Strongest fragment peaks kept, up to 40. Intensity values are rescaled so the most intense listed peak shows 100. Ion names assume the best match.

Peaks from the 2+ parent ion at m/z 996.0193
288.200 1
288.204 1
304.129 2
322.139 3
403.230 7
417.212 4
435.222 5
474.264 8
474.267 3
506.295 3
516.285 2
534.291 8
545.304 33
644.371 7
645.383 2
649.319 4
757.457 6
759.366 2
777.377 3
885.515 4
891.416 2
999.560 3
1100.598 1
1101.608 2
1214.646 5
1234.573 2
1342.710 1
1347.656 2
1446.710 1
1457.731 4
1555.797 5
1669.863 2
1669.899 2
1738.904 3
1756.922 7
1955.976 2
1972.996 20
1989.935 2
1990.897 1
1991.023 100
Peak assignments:
- y2 +LR, 288.204
- y3 +D, 403.230
- y4 +A, 474.267
- y5 +A, 545.304
- y6 +V, 644.371
- y7 +L, 757.457
- y8 +Q, 885.515
- y9 +N, 999.560
- y10 +T, 1100.598
- y11 +N, 1214.646
- y12 +Q, 1342.710
- y13 +D, 1457.731
- y15 +IV, 1669.899
- y16 +S, 1756.922
- b3 +SFS, 322.139
- b4 +I, 435.222
- b5 +V, 534.291
- b6 +D, 649.319
- b7 +Q, 777.377
- b8 +N, 891.416
- b11 +TNQ, 1234.573
- b12 +L, 1347.656
- b13 +V, 1446.710
- y16-18, 1738.904
- b3-18, 304.129
- b4-18, 417.212
- b5-18, 516.285
- b7-18, 759.366
- a5, 506.295
- precursor, 1991.023
- y10 isotope, 1101.608
Proposed peptide: SFSIVDQNTNQLVAADLR 99%
Mods: none | Monoisotopic mass: 1990.0120 Da | Share of listed intensity explained: 84% | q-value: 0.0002 | Precursor neutral mass: 1990.024 Da

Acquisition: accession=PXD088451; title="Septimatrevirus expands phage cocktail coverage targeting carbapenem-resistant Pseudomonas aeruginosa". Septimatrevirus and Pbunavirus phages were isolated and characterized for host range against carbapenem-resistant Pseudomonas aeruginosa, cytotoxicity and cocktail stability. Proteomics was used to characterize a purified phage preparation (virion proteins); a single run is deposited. Protease for the digest: trypsin. The experiment used timsTOF HT as its mass spectrometer.